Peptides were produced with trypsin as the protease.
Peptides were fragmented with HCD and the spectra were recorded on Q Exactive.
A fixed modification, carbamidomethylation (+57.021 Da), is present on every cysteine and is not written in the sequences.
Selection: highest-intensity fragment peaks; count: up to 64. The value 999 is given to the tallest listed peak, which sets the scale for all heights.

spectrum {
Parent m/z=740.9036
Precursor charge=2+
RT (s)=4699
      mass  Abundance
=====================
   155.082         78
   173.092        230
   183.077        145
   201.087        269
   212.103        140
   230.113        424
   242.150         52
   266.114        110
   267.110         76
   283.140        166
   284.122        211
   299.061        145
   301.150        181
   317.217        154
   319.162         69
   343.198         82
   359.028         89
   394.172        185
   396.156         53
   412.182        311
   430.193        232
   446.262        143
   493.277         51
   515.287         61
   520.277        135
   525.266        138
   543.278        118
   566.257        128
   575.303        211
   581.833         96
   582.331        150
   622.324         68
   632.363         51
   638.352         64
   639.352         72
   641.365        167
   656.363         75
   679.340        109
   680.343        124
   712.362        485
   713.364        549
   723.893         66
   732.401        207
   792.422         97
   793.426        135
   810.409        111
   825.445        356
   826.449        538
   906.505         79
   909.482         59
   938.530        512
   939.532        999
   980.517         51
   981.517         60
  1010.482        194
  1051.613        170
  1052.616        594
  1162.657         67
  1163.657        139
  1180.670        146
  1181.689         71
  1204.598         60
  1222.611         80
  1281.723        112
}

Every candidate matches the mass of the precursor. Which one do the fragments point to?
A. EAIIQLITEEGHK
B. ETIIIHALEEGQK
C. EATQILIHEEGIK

Option C: EATQILIHEEGIK. Compare the matched b and y ions: 1 for A, 2 for B and 12 for C.

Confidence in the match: very high
What each peak is: 173.092 -> a2 | 183.077 -> b2-H2O | 201.087 -> b2 | 283.140 -> internal ATQ-H2O | 284.122 -> b3-H2O | 301.150 -> internal ATQ | 317.217 -> y3 | 343.198 -> internal TQI | 412.182 -> b4-H2O | 430.193 -> b4 | 446.262 -> y4 | 493.277 -> internal LIHE | 525.266 -> b5-H2O | 543.278 -> b5 | 575.303 -> y5 | 581.833 -> y10-NH3^2 | 638.352 -> b6-H2O | 656.363 -> b6 | 712.362 -> y6 | 825.445 -> y7 | 906.505 -> b8 | 938.530 -> y8 | 1051.613 -> y9